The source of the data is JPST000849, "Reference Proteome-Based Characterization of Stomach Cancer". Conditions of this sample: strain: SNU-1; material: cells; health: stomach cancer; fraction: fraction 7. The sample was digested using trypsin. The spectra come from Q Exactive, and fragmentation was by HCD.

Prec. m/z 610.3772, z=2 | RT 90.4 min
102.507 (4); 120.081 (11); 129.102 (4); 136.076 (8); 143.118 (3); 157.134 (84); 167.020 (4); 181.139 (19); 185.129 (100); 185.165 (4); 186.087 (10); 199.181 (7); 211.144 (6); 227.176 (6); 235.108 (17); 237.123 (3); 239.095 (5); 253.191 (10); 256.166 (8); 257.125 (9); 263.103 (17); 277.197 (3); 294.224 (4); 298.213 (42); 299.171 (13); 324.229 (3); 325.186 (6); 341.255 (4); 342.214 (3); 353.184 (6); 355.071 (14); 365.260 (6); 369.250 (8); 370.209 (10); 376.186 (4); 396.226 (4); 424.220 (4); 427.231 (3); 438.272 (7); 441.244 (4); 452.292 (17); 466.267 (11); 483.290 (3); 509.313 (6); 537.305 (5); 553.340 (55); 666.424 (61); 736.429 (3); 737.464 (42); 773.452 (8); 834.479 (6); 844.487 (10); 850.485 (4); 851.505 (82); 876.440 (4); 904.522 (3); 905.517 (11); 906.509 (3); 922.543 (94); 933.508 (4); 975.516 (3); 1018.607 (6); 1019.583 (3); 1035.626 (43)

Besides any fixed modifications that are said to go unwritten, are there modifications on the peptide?
Yep: a heavy SILAC label on R12.

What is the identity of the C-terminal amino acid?
Arginine, written R.

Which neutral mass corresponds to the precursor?
1218.740 Da. Working: subtract the proton mass 1.00728 from the m/z, then multiply by 2.

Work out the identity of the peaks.
181.139 y1 +R[Label:13C(6)] | 294.224 y2 +L | 365.260 y3 +A | 452.292 y4 +S | 553.340 y5 +T | 666.424 y6 +L | 737.464 y7 +A | 851.505 y8 +N | 922.543 y9 +A | 1035.626 y10 +L | 185.129 b2 +AL | 298.213 b3 +L | 369.250 b4 +A | 483.290 b5 +N | 277.197 y2-NH3 | 834.479 y8-NH3 | 905.517 y9-NH3 | 1018.607 y10-NH3 | 509.313 y10-H2O(2+) | 466.267 b5-NH3 | 537.305 b6-NH3 | 157.134 a2 | 341.255 a4 | 186.087 internal AN | 199.181 internal LL-CO | 227.176 internal LL | 257.125 internal ANA | 299.171 internal LAN | 370.209 internal LANA

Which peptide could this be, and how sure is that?
ALLANALTSALR[Label:13C(6)]
Certainty: 0.99
Alternative assignments: none

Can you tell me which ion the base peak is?
The peak at m/z 185.129 is assigned to b2, which represents the first 2 residues (AL), charge 1+.

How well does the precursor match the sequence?
The computed m/z is 610.3769; the error is therefore +0.6 ppm.

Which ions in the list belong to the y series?
y1, y2, y3, y4, y5, y6, y7, y8, y9 and y10.